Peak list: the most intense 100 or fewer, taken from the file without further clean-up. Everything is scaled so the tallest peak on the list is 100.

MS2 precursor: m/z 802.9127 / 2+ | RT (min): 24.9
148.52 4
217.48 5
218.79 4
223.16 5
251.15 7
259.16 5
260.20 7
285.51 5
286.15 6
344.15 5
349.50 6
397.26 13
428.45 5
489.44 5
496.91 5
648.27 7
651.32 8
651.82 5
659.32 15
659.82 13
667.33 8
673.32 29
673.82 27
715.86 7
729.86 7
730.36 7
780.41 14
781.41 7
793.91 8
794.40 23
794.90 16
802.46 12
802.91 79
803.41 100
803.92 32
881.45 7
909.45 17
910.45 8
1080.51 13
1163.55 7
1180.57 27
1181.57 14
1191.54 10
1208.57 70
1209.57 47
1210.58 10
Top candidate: REYFALENGQHLK
Est. probability: 99%
Monoisotopic mass: 1603.8107 Da
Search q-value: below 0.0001
Species: Flavobacterium johnsoniae
Fragment ions: 260.20 y2, 397.26 y3, 286.15 b2, 667.33 b5, 780.41 b6, 909.45 b7, 1080.51 b9, 1208.57 b10, 673.32 b11^2+, 729.86 b12^2+, 715.86 y12-H2O^2+, 1191.54 b10-NH3, 1180.57 a10, 793.91 precursor-H2O^2+, 794.40 precursor-NH3^2+, 802.91 precursor^2+, 223.16 int(HL-CO), 251.15 int(HL), 673.82 b11^2+ 13C, 730.36 b12^2+ 13C, 781.41 b6 13C, 794.90 precursor-NH3^2+ 13C, 803.41 precursor^2+ 13C, 803.92 precursor^2+ 13C2, 910.45 b7 13C, 1181.57 a10 13C, 1209.57 b10 13C, 1210.58 b10 13C2

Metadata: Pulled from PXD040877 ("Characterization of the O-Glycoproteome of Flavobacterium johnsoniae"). In terms of species, the sample is from Flavobacterium johnsoniae UW101. Sample conditions: strain: UW101; extract: SDS-PAGE gel bands, trypsin digest. The protein sample was treated with trypsin for digestion. Data acquired on Orbitrap Fusion Lumos.